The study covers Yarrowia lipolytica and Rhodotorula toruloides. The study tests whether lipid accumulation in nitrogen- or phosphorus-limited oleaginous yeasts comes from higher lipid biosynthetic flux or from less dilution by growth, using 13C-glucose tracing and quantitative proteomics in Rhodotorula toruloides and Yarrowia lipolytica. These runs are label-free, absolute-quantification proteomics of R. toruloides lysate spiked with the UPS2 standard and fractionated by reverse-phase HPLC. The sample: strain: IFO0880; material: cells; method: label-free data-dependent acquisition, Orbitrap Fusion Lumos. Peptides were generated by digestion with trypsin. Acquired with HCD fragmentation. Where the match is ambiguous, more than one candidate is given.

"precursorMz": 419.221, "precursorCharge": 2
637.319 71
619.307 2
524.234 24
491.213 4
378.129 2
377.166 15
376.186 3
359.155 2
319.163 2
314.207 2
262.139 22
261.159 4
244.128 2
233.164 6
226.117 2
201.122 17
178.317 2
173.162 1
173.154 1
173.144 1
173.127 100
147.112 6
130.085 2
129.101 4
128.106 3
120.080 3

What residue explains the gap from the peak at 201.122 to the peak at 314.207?
Delta = 113.085; match: leucine or isoleucine (L/I) (residue mass 113.084).

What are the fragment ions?
147.11 → y1 +K
262.14 → y2 +D
377.17 → y3 +D
524.23 → y4 +F
637.32 → y5 +L
319.16 → y5 2+
201.12 → b2 +SI
314.21 → b3 +L
129.10 → y1-H2O
130.09 → y1-NH3
244.13 → y2-H2O
359.16 → y3-H2O
619.31 → y5-H2O
173.13 → a2
233.16 → LF-CO internal
261.16 → LF internal
376.19 → LFD internal
378.13 → FDD internal
491.21 → LFDD internal
120.08 → F immonium

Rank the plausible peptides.
1. SILFDDK 99%

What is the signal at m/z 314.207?
The m/z 314.207 peak is b3, meaning the first 3 residues (SIL), charge 1+.